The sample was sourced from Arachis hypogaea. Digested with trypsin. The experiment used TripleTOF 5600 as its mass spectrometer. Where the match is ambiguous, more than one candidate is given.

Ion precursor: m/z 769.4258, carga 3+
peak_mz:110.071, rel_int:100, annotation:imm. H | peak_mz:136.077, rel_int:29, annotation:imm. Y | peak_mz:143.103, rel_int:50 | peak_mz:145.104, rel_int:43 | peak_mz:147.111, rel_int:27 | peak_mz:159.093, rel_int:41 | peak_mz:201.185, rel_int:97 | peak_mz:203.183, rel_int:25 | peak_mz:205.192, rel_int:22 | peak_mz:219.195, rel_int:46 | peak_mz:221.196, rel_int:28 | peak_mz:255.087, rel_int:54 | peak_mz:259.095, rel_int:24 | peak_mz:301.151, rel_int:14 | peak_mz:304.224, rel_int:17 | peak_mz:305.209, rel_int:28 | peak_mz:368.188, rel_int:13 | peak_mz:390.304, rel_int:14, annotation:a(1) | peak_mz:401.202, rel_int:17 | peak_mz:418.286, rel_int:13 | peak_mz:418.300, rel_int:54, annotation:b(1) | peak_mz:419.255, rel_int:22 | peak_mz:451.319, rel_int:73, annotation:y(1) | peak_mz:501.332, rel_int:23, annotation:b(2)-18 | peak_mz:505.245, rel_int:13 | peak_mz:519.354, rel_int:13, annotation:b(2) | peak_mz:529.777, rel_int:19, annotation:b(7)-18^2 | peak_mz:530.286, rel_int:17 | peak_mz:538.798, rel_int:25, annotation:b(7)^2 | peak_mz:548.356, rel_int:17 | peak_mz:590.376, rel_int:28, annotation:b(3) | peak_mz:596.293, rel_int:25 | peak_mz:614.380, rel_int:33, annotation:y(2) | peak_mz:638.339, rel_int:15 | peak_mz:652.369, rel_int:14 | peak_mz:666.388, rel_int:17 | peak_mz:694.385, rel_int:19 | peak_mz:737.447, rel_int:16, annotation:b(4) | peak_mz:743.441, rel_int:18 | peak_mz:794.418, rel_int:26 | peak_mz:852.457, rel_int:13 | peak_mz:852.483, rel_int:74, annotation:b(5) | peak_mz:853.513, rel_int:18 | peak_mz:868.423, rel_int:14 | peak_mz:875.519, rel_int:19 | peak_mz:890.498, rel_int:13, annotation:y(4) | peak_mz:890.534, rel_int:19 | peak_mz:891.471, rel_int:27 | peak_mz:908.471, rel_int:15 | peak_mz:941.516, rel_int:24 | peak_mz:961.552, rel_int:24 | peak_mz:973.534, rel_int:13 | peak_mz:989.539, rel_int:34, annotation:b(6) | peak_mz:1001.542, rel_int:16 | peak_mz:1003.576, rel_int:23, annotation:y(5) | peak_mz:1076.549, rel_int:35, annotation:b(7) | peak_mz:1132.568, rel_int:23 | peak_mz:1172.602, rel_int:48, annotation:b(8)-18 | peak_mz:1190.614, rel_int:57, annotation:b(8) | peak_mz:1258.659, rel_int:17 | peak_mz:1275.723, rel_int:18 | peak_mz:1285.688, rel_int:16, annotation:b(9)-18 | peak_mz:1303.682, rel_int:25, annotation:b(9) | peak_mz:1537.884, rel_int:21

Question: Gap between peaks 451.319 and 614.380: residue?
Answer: The spacing comes out at 163.061. That corresponds to tyrosine (Y), residue mass 163.063.

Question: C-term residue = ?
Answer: Lysine, symbol K.

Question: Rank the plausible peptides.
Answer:
  (+304.21)-LTAFDHSNLLFEYK(+304.21) (confidence 99%)

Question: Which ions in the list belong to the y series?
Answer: y1, y2, y4 and y5.

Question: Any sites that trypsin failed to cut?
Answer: Missed sites: 0.